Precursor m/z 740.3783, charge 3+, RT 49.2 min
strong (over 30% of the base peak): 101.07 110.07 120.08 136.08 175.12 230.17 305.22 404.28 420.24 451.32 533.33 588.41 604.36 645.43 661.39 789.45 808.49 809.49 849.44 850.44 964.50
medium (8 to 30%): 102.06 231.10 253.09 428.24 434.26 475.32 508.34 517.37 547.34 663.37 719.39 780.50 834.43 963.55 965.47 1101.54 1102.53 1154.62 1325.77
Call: [TMTpro]-DLAGQLTDHDWNLFNR [99%]
Mods: a TMTpro tag on the N-terminus
Monoisotopic mass: 2218.1092 Da
Explained intensity: 39%
Order not fixed by the main ion series: L6-D10, W11-N15
Fragment annotation: 175.12 y1+; 849.44 y6+; 420.24 b1+; 533.33 b2+; 604.36 b3+; 661.39 b4+; 789.45 b5+; 101.07 Q immonium; 110.07 H immonium; 120.08 F immonium; 305.22 cleaved tag

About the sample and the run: Organism: Mus musculus. Chronic restraint stress was used to model depression in mice, and proteins of the medial prefrontal cortex were compared between stressed and control mice by TMT-labelled quantitative proteomics. Differential proteins were analysed for functional enrichment, pointing to synaptic function, autophagy and Wnt2b/beta-catenin signalling. Conditions of this sample: material: medial prefrontal cortex. The proteins underwent trypsin digestion. What were the spectra measured on? Orbitrap Fusion Lumos.